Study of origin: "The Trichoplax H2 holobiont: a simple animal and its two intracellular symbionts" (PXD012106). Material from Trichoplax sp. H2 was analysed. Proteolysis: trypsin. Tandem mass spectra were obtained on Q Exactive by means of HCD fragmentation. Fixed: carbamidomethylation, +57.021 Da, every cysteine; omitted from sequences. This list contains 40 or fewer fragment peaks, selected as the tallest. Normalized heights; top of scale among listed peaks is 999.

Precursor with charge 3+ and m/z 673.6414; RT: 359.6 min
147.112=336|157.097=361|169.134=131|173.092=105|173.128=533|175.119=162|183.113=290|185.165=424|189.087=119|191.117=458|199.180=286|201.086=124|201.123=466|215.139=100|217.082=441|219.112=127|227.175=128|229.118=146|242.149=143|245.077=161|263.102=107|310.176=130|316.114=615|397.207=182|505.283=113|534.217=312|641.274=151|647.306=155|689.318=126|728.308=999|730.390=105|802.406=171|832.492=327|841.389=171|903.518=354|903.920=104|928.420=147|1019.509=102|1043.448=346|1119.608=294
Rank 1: AFDEAISELDSLSEDSYK, very strong
Molecular formula: C87H131N19O36
Theoretical neutral mass: 2017.9004 Da
Mass error: +1.0 ppm
Explained intensity: 41%
Bond coverage: 11 of 17
Source protein: 14-3-3 domain-containing protein (TRIADDRAFT_63361, B3S468)
Location: 199-216
Residues the ladder does not order: A1-F2, D3-A5, S7-L9, E14-D15
What each peak is:
m/z 728.308: y6
m/z 316.114: internal DEA
m/z 191.117: a2
m/z 1043.448: y9
m/z 147.112: y1
m/z 534.217: b5
m/z 397.207: y3
m/z 841.389: y7
m/z 647.306: b6
m/z 641.274: y5
m/z 928.420: y8
m/z 310.176: y2
m/z 219.112: b2